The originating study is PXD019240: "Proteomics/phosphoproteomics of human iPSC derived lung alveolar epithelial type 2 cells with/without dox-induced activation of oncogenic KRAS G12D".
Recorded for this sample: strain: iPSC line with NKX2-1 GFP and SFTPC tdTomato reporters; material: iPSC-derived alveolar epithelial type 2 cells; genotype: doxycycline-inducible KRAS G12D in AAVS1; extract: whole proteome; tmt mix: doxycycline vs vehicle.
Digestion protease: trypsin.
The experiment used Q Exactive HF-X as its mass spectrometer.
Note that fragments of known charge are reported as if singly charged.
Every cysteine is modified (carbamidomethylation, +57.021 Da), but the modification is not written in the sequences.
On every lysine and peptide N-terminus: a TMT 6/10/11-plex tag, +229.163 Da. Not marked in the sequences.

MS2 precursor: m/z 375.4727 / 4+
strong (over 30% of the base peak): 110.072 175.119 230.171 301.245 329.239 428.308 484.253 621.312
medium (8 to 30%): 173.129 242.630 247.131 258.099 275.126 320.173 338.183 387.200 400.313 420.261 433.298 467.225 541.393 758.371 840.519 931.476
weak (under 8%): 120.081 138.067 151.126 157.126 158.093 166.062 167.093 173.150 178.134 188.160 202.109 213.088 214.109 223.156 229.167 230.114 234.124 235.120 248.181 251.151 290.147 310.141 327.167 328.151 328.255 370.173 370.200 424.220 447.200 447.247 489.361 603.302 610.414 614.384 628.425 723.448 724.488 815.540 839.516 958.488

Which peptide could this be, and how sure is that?
VVLSLHHPPDR, confident, 99%

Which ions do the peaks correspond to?
Imm-H at 110.072, y1-NH3 at 158.093, y1 at 175.119, int PD at 213.088, int LH-CO at 223.156, whole tag at 230.171, int HP at 235.120, y4 2+ at 242.630, int HH-CO at 247.131, int LH at 251.151, int HH at 275.126, y2 at 290.147, a1 at 301.245, int PPD at 310.141, int SLH-H2O at 320.173, b1 at 329.239, int SLH at 338.183, y3-NH3 at 370.173, y3 at 387.200, a2 at 400.313, b2 at 428.308, int HPPD at 447.200, y4-NH3 at 467.225, y4 at 484.253, b3 at 541.393, y5-H2O at 603.302, b4-H2O at 610.414, y5 at 621.312, b4 at 628.425, y6 at 758.371, y8 at 958.488

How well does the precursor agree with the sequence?
The m/z should be 375.4727 in theory, so the error is -0.1 ppm.

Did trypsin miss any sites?
Zero.

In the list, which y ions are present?
y1, y2, y3, y4, y5, y6 and y8.